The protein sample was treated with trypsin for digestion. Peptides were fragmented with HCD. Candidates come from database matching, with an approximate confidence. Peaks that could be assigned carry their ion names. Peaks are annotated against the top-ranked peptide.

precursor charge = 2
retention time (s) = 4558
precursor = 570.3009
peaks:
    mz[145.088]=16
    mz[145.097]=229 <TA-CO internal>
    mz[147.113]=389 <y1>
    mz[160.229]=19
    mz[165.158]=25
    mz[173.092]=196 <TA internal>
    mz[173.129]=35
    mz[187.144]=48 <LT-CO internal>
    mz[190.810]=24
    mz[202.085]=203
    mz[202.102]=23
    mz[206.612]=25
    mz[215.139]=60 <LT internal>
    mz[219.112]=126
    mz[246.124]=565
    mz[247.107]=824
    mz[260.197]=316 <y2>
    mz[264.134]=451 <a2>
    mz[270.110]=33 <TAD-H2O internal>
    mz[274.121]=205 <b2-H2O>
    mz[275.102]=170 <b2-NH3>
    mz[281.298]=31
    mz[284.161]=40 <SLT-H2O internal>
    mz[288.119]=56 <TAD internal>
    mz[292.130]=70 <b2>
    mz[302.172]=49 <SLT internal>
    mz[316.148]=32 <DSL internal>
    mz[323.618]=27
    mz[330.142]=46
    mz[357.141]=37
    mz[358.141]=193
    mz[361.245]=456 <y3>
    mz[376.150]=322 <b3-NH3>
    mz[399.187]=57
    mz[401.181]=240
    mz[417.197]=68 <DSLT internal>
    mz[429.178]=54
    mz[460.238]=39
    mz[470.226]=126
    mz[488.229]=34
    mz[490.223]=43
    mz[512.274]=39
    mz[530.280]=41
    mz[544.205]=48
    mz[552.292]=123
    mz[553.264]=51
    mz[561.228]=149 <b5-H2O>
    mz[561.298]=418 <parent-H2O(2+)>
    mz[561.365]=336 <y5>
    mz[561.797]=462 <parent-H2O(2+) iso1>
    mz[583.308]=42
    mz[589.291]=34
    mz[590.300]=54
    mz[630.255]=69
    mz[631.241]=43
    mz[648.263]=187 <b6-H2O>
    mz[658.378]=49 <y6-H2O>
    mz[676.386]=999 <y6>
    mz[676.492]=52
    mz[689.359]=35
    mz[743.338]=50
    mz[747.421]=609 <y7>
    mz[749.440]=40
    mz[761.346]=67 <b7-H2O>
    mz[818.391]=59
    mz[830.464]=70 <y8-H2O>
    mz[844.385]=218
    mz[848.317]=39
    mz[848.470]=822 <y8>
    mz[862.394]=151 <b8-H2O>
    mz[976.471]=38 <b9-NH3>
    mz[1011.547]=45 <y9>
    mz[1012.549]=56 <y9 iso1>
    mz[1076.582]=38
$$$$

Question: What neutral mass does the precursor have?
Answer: 1138.587 Da, where the mass equals 2 times (m/z − 1.00728).

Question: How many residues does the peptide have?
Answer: It has 10 residues.

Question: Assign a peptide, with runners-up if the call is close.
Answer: QYTADSLTLK 99%